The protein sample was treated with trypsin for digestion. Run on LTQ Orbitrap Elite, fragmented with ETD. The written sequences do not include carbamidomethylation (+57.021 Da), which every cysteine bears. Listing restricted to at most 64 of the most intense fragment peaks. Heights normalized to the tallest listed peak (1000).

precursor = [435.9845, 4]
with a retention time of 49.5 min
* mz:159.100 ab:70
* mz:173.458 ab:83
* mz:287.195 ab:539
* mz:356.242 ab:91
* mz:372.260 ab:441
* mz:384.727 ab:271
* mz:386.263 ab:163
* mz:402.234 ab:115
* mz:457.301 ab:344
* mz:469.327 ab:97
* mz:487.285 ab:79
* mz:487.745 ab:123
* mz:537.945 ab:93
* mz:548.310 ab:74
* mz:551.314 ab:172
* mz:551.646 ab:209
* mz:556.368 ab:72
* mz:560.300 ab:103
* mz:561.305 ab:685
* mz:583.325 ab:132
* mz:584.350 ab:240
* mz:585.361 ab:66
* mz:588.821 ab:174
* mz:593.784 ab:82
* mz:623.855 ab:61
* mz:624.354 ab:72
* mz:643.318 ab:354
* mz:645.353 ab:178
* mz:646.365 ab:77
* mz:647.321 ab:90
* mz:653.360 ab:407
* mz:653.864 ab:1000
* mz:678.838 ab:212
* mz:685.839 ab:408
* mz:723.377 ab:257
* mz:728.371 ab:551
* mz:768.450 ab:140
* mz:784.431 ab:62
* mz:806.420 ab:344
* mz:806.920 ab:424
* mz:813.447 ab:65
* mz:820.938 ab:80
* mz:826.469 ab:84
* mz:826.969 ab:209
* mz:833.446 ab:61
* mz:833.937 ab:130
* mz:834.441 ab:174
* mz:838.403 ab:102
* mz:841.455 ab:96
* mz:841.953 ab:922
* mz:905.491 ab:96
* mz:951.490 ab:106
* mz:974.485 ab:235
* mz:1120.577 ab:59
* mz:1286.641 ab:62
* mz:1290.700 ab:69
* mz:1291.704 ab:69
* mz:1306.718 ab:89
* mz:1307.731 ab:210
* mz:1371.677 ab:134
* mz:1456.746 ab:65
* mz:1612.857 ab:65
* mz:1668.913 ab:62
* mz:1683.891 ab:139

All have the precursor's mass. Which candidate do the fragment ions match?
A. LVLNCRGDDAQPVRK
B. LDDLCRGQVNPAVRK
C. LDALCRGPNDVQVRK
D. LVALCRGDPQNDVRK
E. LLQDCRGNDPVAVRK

E, peptide LLQDCRGNDPVAVRK.

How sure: near certain, 99%
Ions assigned:
c13++: 728.371
z2: 287.195
c3: 372.260
c14++ iso1: 806.920
z12++: 685.839
c11++: 643.318
z4: 457.301
c14++: 806.420
z7++: 384.727
c8: 974.485
c12++: 678.838
z3: 386.263
z7: 768.450
z12+H: 1371.677
c8++: 487.745
c14+++: 537.945
c5: 647.321
c10++: 593.784
c4: 487.285
z10++: 548.310
z5: 556.368